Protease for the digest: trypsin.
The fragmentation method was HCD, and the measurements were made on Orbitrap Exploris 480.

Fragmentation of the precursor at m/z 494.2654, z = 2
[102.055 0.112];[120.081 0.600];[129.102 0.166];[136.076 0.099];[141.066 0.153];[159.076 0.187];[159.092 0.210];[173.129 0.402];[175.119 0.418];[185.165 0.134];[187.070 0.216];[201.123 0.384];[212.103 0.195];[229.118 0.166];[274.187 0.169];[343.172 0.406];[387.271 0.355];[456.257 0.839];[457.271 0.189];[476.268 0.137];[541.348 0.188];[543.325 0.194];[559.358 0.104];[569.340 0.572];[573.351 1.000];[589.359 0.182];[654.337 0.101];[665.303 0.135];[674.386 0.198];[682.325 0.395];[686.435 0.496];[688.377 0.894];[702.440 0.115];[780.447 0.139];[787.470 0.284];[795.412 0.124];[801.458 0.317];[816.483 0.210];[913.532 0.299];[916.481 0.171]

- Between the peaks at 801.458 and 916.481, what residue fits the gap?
  It works out to 115.023, which fits aspartate (D) (residue mass 115.027).

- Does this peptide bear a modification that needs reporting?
  No.

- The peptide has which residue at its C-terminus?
  Residue: arginine (R).

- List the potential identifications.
  ADIDWLVR
Certainty: very high

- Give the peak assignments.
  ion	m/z
a2	159.08
immonium W	159.09
y1	175.12
b2	187.07
y2	274.19
y3	387.27
y4	573.35
y5	688.38
y6	801.46
y7	916.48
Another precursor seems to contribute: RADLIPNLIETVK, charge 3, m/z 494.63; its peaks: b3 343.17, b4 456.26, y4 476.27, b5 569.34, y6 702.44, y7 816.48, y8 913.53